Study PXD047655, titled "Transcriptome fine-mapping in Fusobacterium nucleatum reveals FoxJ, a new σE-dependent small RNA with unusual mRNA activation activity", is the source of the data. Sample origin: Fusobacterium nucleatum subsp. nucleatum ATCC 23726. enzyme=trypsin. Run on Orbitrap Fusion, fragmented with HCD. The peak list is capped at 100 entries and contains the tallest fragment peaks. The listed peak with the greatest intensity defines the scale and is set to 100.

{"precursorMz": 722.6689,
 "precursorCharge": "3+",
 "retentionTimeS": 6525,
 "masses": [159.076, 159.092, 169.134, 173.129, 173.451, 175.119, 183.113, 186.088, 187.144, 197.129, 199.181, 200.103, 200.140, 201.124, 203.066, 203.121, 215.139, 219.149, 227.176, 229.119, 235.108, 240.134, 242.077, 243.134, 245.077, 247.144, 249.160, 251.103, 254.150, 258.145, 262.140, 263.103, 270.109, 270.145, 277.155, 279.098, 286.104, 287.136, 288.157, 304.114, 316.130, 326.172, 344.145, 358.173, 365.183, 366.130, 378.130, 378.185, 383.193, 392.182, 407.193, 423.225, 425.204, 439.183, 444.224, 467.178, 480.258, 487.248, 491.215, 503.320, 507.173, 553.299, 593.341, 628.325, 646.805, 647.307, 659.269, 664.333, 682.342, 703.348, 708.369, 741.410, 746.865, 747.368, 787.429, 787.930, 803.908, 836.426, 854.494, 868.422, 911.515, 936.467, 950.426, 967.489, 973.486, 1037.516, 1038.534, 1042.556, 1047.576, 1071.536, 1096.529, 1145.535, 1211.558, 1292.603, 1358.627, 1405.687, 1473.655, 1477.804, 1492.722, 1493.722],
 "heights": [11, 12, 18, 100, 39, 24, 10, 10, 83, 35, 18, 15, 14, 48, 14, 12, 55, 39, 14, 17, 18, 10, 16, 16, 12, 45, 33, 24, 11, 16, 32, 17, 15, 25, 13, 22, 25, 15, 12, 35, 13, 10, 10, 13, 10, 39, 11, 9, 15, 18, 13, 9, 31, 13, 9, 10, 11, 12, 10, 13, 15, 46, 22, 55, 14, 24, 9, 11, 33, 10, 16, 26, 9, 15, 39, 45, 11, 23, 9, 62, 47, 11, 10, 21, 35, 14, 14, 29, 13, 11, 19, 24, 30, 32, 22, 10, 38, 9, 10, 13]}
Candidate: ITSDYLDFDEVWEKYDK
Conf.: high
Other contenders: none in contention
Chemical formula: C100H140N20O34; Monoisotopic mass: 2164.9841 Da; Bond coverage: 11 of 16; Protein match: Formate acetyltransferase (pflB, D5RDZ7); Organism: Fusobacterium nucleatum; Order not shown by the fragments: I1-T2, S3-L6, D16-K17
Annotation:
262.14	y2
425.20	y3
553.30	y4
277.16	y4++
682.34	y5
868.42	y6
967.49	y7
1096.53	y8
1211.56	y9
1358.63	y10
1473.66	y11
215.14	b2
407.19	y3-H2O
664.33	y5-H2O
197.13	b2-H2O
187.14	a2
286.10	int TSD-H2O
304.11	int TSD
344.15	int DEV
366.13	int SDY
378.13	int DFD
392.18	int DYL
444.22	int WEK
467.18	int TSDY
491.22	int LDFD
507.17	int DFDE
159.09	immonium W
Probably co-isolated: SLSAQALSIFGDHQDIYAAR/3 at m/z 721.70, with y1 175.12, b2 201.12, b3 288.16, y4 480.26, b5 487.25, y5 593.34, y6 708.37, y7 836.43, y8 973.49, y10 1145.54, y11 1292.60, y12 1405.69, y13 1492.72